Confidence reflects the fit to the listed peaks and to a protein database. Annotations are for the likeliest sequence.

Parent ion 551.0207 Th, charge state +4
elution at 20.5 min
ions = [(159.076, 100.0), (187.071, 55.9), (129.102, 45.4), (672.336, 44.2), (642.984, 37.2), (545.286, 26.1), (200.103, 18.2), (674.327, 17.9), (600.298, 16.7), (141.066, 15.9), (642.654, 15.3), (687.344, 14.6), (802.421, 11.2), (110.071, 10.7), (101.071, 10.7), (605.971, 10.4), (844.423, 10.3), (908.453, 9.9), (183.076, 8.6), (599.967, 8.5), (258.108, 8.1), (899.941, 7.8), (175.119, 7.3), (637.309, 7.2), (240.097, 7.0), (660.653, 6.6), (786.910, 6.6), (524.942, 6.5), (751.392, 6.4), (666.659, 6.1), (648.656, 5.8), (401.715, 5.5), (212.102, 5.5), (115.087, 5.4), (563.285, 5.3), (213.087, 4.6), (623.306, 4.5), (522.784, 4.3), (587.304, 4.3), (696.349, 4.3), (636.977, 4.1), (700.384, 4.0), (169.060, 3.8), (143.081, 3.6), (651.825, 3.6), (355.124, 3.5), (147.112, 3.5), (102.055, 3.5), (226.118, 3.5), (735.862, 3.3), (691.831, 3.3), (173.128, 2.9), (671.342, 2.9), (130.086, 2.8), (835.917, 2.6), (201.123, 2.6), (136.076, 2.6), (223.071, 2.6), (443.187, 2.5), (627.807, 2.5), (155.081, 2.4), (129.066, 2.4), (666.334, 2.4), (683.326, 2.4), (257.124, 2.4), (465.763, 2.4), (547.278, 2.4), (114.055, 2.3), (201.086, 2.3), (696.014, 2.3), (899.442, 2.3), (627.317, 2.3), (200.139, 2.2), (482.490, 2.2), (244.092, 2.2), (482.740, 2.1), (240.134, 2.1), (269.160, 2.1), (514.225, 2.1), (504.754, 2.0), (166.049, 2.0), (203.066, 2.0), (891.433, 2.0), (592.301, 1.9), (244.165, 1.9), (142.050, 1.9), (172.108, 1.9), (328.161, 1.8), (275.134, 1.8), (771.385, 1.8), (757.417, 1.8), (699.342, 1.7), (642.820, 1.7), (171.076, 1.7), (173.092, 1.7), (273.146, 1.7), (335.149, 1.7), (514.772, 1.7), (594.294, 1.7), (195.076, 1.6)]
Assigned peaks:
  175.119 y1 +R
  335.149 y2 +C[+57.0215]
  545.286 y4 +PL
  273.146 y4²⁺
  674.327 y5 +E
  802.421 y6 +K
  401.715 y6²⁺
  465.763 y7²⁺ +K
  522.784 y8²⁺ +N
  587.304 y9²⁺ +E
  651.825 y10²⁺ +E
  687.344 y11²⁺ +A
  751.392 y12²⁺ +K
  786.910 y13²⁺ +A
  524.942 y13³⁺
  844.423 y14²⁺ +D
  563.285 y14³⁺
  908.453 y15²⁺ +Q
  605.971 y15³⁺
  648.656 y16³⁺ +Q
  672.336 y17³⁺ +A
  696.014 y18³⁺ +A
  187.071 b2 +DA
  258.108 b3 +A
  514.225 b5 +QQ
  642.820 y10-H2O²⁺
  835.917 y14-NH3²⁺
  899.442 y15-H2O²⁺
  899.941 y15-NH3²⁺
  169.060 b2-H2O
  240.097 b3-H2O
  159.076 a2
  115.087 int AA-CO
  143.081 int AA
  172.108 int AQ-CO
  173.092 int AE-CO
  183.076 int AE-H2O
  200.103 int AQ
  200.139 int AK
  201.086 int AE
  244.092 int QD
  257.124 int QQ
  328.161 int AQQ
  443.187 int AQQD
  101.071 imm Q
  102.055 imm E
  696.349 y18³⁺ 13C
What it could be:
1. DAAQQDAKAEENKKEPLC[+57.0215]R (very high, 99%)
Modifications: carbamidomethylation on C18
Formula: C89H149N29O34S
Precursor error: -0.2 ppm
Intensity explained: 63%
Protein match: Ubiquitin domain-containing protein UBFD1 (UBFD1, O14562)
Location: 168-186
Observed mass: 2200.054 Da
Residues the ladder does not order: P16-L17

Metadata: Derived from Homo sapiens. Digestion protease: trypsin. Fragmentation technique: HCD.